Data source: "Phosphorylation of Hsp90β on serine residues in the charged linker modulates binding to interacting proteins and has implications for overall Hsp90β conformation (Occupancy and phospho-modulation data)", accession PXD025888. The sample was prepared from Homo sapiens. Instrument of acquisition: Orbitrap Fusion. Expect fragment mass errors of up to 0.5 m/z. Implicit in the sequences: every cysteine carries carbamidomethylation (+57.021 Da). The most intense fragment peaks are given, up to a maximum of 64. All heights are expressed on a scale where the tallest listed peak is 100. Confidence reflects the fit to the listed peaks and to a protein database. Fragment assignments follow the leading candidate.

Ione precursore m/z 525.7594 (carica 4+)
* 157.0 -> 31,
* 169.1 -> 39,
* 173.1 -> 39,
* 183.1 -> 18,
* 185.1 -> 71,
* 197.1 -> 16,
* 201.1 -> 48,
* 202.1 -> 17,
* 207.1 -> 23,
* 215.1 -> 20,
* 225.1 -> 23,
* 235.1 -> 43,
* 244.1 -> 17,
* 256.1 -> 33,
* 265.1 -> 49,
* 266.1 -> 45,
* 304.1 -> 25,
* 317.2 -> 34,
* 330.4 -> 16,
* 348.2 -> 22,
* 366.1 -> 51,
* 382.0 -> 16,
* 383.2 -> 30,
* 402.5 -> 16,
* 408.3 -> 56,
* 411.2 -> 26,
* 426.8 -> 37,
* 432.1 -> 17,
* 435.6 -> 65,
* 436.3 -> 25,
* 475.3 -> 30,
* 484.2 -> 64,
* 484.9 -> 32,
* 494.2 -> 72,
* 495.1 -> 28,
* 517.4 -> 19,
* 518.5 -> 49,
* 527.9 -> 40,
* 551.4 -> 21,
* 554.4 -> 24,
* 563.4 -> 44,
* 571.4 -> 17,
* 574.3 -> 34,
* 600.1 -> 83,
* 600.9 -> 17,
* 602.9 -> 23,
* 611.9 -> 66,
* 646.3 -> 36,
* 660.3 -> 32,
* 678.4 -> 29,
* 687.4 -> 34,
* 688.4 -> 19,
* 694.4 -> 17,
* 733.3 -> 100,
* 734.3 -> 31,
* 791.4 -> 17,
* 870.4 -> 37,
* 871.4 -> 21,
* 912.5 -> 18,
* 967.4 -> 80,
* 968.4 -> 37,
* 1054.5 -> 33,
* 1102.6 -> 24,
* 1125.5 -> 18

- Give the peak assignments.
  - 185.1: y1+
- 201.1: a2+
- 348.2: b3-H2O+
- 366.1: b3+
- 408.3: y11+++
- 484.2: y8++
- 494.2: b4+
- 495.1: b4+ iso1
- 527.9: y9++
- 554.4: y10-H2O++
- 563.4: y10++
- 574.3: b5-NH3+
- 602.9: y11-H2O++
- 611.9: y11++
- 646.3: y5+
- 660.3: b6-H2O+
- 678.4: b6+
- 733.3: y6+
- 734.3: y6+ iso1
- 791.4: b7+
- 870.4: y7+
- 871.4: y7+ iso1
- 967.4: y8+
- 968.4: y8+ iso1
- 1054.5: y9+
- 1125.5: y10+

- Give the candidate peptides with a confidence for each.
  DLHQPSLSPASPHSQGFER[Label:13C(6)15N(4)]
Confidence in the match: very high

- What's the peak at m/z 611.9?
  The m/z 611.9 peak is y11++, meaning the last 11 residues (PASPHSQGFER), charge 2+.

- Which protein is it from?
  Oxysterol-binding protein-related protein 8 (OSBPL8, Q9BZF1), residues 58 to 76.

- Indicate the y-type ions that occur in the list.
  y1, y5, y6, y7, y8, y9, y10 and y11.